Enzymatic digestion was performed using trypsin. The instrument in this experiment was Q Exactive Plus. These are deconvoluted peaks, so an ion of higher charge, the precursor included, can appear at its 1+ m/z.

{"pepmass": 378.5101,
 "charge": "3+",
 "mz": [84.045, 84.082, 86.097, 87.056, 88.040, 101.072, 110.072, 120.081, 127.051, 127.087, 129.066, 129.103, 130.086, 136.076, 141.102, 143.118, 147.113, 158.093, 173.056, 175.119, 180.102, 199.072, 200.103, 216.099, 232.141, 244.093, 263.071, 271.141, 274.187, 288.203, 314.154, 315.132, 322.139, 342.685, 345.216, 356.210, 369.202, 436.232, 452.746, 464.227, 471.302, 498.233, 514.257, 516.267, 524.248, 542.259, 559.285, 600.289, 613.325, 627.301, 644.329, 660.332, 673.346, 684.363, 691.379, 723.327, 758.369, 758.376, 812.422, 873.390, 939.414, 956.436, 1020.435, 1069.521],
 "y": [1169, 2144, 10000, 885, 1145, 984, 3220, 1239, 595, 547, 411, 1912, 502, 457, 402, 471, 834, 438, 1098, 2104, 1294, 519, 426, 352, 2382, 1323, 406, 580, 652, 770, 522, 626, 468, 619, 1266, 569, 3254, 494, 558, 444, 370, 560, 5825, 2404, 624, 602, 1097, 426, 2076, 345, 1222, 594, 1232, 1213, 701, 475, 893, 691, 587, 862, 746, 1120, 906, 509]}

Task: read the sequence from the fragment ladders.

Precursor m/z = 378.5101, charge = 3+, neutral mass = 1132.508 Da.

y ladder from the C-terminus, baseline water + proton = 19.018:
y1 175.119: +156.101 = R
y2 232.141: +57.022 = G
y3 369.202: +137.061 = H
y4 516.267: +147.065 = F
y5 644.329: +128.062 = Q
y6 758.369: +114.040 = N
y7 873.390: +115.021 = D
y8 1020.435: +147.045 = M(+15.99)
Going from the last y ion to the whole peptide (MH+): 113.08 = L/I

The peptide IM(+15.99)DNQFHGR is the match, with a theoretical mass of 1132.508 Da. The steps do not tell L from I, so the letters chosen there are not shown by the ladders.

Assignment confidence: almost certain
Ion assignments: y(1) (175.119) | y(2) (232.141) | y(3) (369.202) | y(4) (516.267) | y(5) (644.329) | y(6) (758.369) | y(7) (873.390) | y(8) (1020.435) | y(1)-17 (158.093) | y(5)-17 (627.301) | y(5)-17^2 (314.154) | y(8)-64 (956.436) | M(+15.99)D internal (263.071) | immonium Q-17 (84.045) | immonium L/I (86.097) | immonium N (87.056) | immonium D (88.040) | immonium Q (101.072) | immonium H (110.072) | immonium F (120.081)